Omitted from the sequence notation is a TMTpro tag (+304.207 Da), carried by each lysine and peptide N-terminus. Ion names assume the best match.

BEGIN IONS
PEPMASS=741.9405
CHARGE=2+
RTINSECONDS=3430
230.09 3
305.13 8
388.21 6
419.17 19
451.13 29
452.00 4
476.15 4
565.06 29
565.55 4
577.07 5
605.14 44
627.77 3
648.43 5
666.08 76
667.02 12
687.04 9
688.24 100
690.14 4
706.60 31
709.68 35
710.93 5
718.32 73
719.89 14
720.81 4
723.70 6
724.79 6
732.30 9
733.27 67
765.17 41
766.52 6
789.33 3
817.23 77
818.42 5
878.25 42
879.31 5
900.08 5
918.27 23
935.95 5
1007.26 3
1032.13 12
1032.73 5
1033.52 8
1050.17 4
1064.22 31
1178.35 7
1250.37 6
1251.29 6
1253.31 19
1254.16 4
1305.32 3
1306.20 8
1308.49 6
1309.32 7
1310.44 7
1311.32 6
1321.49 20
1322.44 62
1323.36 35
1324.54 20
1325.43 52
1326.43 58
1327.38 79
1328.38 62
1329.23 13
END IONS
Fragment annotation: 451.13 y1 +K, 565.06 y2 +N, 666.08 y3 +T, 765.17 y4 +V, 878.25 y5 +I, 1007.26 y6 +E, 1064.22 y7 +G, 419.17 b1 +N, 476.15 b2 +G, 605.14 b3 +E, 718.32 b4 +I, 817.23 b5 +V, 918.27 b6 +T, 1032.13 b7 +N, 577.07 a3, 690.14 a4, 789.33 a5, 452.00 y1 M+1, 667.02 y3 M+1, 818.42 b5 M+1, 879.31 y5 M+1
Ranked matches: {"NGEIVTNK": "firm, 99%"}
Modified residues: only the fixed ones; Elemental formula: C52[13C]14H113N13[15N]4O20; Mass error: -2.3 ppm; Explained intensity: 39%; Bond coverage: 7 of 7; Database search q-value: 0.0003; Precursor neutral mass: 1481.866 Da; Residues whose order the peaks leave open: none

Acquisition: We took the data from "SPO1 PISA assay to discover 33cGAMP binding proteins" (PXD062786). This sample is of Bacillus phage SPO1 origin. Sample details: material: phage-infected cell lysate; extract: soluble protein after heat treatment (PISA); multiplexed conditions: buffer control, 3′3′-cGAMP 200 µM, 3′3′-cGG 200 µM; heat gradient 48–58 °C. Protease for the digest: trypsin. Setup: Orbitrap Eclipse, CID. Fragment masses are of low resolution, good to about 0.5 m/z.